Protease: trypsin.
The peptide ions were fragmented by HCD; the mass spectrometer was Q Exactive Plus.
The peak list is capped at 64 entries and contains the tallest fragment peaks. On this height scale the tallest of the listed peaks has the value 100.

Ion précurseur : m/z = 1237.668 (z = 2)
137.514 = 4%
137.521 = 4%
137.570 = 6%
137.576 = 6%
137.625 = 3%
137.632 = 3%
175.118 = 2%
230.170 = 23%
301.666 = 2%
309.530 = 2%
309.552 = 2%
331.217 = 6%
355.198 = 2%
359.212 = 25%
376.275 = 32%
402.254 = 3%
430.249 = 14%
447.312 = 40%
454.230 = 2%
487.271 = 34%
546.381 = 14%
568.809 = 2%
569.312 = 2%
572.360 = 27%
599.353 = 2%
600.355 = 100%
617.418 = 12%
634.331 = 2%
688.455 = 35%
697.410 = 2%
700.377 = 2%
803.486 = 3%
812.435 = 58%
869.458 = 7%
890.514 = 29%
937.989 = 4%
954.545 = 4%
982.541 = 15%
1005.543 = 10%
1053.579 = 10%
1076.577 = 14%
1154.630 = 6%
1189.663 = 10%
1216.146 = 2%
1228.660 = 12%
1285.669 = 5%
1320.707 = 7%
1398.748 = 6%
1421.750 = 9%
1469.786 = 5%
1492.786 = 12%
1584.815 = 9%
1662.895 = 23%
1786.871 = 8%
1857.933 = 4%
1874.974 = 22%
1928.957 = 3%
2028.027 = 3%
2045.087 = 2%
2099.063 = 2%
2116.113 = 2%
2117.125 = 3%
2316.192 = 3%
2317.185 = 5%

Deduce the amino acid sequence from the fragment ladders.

Taking the precursor at m/z 1237.668 with its charge of 2+, we get a neutral mass of 2473.321 Da.

Series: y; read from: C-terminus; start: water plus a proton (19.018):
y1 376.275: +357.257 = K(+229.16)
y2 447.312: +71.037 = A
y3 546.381: +99.069 = V
y4 617.418: +71.037 = A
y5 688.455: +71.037 = A
y6 803.486: +115.031 = D
y7 890.514: +87.028 = S
y8 1005.543: +115.029 = D
y9 1076.577: +71.034 = A
y10 1189.663: +113.086 = L/I
y11 1320.707: +131.044 = M
y12 1421.750: +101.043 = T
y13 1492.786: +71.036 = A
y15 1662.895: +170.109 = a gap that fits A + V, or G + L/I (order open)
y17 1874.974: +212.079 = a gap that fits D + P (order open)
y19 2045.087: +170.113 = a gap that fits A + V, or G + L/I (order open)
y20 2116.113: +71.026 = A
The last y ion falls 358.22 short of MH+, which corresponds to E with the terminal +229.16

In the b series, reading runs from the N-terminus and begins at a proton (1.007):
b1 359.212: +358.205 = E with the terminal +229.16
b2 430.249: +71.037 = A
b3 487.271: +57.022 = G
b4 600.355: +113.084 = L/I
b5 697.410: +97.055 = P
b6 812.435: +115.025 = D
b7 869.458: +57.023 = G
b8 982.541: +113.083 = L/I
b9 1053.579: +71.038 = A
b10 1154.630: +101.051 = T
b11 1285.669: +131.039 = M
b12 1398.748: +113.079 = L/I
b13 1469.786: +71.038 = A
b14 1584.815: +115.029 = D
b16 1786.871: +202.056 = a gap that fits D + S (order open)
b18 1928.957: +142.086 = maybe A + A
b19 2028.027: +99.070 = V
b20 2099.063: +71.036 = A
The gap from the last b ion to the whole peptide (MH+, less water) is 357.26, which corresponds to K(+229.16)

The peptide comes out as (+229.16)-EAGLPDGIATMLADSDAAVAK(+229.16), calculated mass 2473.314 Da. The masses do not tell L from I, so that choice is not read from the ladders.

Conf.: 0.99
Fragment matches: 376.28 -> y(1) | 447.31 -> y(2) | 546.38 -> y(3) | 617.42 -> y(4) | 688.46 -> y(5) | 803.49 -> y(6) | 890.51 -> y(7) | 1005.54 -> y(8) | 1076.58 -> y(9) | 1189.66 -> y(10) | 1320.71 -> y(11) | 1421.75 -> y(12) | 1492.79 -> y(13) | 1662.90 -> y(15) | 1874.97 -> y(17) | 937.99 -> y(17)++ | 2045.09 -> y(19) | 2116.11 -> y(20) | 359.21 -> b(1) | 430.25 -> b(2) | 487.27 -> b(3) | 600.36 -> b(4) | 697.41 -> b(5) | 812.44 -> b(6) | 869.46 -> b(7) | 982.54 -> b(8) | 1053.58 -> b(9) | 1154.63 -> b(10) | 1285.67 -> b(11) | 1398.75 -> b(12) | 1469.79 -> b(13) | 1584.82 -> b(14) | 1786.87 -> b(16) | 1928.96 -> b(18) | 2028.03 -> b(19) | 2099.06 -> b(20) | 331.22 -> a(1) | 402.25 -> a(2) | 572.36 -> a(4) | 954.55 -> a(8) | 1228.66 -> prec-H2O++ | 454.23 -> internal PDGIA | 230.17 -> intact tag | 2117.13 -> y(20) M+1